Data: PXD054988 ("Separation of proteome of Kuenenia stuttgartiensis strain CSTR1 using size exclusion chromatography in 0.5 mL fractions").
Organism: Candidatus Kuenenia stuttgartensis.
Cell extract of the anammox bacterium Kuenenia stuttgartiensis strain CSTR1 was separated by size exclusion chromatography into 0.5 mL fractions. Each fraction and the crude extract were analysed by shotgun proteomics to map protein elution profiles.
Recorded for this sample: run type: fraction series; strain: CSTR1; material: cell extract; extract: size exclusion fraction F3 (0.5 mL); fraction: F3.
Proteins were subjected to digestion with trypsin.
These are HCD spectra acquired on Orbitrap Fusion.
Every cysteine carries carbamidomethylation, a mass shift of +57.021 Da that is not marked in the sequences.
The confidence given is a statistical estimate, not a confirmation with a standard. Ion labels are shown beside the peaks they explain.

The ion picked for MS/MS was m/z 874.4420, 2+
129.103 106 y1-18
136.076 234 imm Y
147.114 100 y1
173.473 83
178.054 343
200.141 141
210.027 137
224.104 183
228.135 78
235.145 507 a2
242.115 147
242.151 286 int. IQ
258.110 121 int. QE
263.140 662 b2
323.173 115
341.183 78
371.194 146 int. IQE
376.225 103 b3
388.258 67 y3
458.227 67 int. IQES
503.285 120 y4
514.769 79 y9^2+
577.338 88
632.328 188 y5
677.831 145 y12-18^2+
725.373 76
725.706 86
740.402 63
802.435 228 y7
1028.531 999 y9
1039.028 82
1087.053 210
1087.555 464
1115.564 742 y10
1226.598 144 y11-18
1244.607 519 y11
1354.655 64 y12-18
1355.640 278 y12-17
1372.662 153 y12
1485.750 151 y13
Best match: YVIQESPEGIEDQIK
Certainty: near certain
PTMs: none
Calculated monoisotopic mass: 1746.8676 Da
Matched intensity: 72%
Species: Kuenenia stuttgartiensis
Measured neutral mass: 1746.869 Da
Order not fixed by the main ion series: Y1-V2, P7-E8, G9-I10, Q13-I14